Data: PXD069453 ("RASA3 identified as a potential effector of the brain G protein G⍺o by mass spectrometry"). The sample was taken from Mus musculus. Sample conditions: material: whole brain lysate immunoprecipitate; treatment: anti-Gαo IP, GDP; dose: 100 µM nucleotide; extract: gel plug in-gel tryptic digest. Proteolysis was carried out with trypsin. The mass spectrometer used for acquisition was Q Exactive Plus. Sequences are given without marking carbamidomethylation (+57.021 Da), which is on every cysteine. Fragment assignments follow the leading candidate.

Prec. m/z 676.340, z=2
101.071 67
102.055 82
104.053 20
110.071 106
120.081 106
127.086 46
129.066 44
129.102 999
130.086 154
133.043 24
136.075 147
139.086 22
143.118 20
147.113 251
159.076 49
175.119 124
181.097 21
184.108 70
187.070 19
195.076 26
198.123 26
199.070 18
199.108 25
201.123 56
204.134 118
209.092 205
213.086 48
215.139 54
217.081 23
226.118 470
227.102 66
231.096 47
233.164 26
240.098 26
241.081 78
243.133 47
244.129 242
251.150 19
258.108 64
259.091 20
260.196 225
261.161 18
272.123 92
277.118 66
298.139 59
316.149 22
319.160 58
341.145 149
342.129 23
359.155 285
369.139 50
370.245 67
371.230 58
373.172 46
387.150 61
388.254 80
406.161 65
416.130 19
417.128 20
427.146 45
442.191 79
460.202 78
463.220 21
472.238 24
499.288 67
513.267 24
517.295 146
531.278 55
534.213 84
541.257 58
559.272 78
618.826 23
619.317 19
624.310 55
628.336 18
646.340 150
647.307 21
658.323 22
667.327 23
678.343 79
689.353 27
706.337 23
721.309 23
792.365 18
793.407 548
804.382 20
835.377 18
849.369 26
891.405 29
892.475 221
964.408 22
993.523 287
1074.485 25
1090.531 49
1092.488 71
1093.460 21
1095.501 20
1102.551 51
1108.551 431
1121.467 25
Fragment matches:
* 101.071 = imm Q
* 102.055 = imm E
* 120.081 = imm F
* 129.102 = y1-H2O+
* 130.086 = y1-NH3+
* 147.113 = y1+
* 199.070 = DT-H2O internal
* 201.123 = TV internal
* 217.081 = DT internal
* 226.118 = b2-H2O+
* 227.102 = b2-NH3+
* 231.096 = EE-CO internal
* 240.098 = EQ-H2O internal
* 241.081 = EE-H2O internal
* 244.129 = b2+
* 258.108 = EQ internal
* 259.091 = EE internal
* 260.196 = y2+
* 277.118 = FE internal
* 298.139 = DTV-H2O internal
* 316.149 = DTV internal
* 341.145 = b3-H2O+
* 342.129 = b3-NH3+
* 359.155 = b3+
* 369.139 = EEQ-H2O internal
* 370.245 = y3-H2O+
* 371.230 = y3-NH3+
* 387.150 = EEQ internal
* 388.254 = y3+
* 406.161 = FEE internal
* 442.191 = b4-H2O+
* 460.202 = b4+
* 463.220 = DTVF internal
* 499.288 = y4-H2O+
* 517.295 = y4+
* 531.278 = a5+
* 541.257 = b5-H2O+
* 559.272 = b5+
* 618.826 = y10++
* 646.340 = y5+
* 678.343 = a6+
* 706.337 = b6+
* 793.407 = y6+
* 835.377 = b7+
* 892.475 = y7+
* 993.523 = y8+
* 1090.531 = y9-H2O+
* 1092.488 = b9+
* 1108.551 = y9+
Candidate peptides:
1. N[Deamidated]KDTVFEEQIK, 99%
Mods: deamidation on N1 | Chemical formula: C59H94N14O22 | Intensity explained: 75% | Cleavages seen: 10 of 10 | Protein match: Unconventional myosin-Va (Myo5a, Q99104) | Species: Mus musculus | Measured neutral mass: 1350.665 Da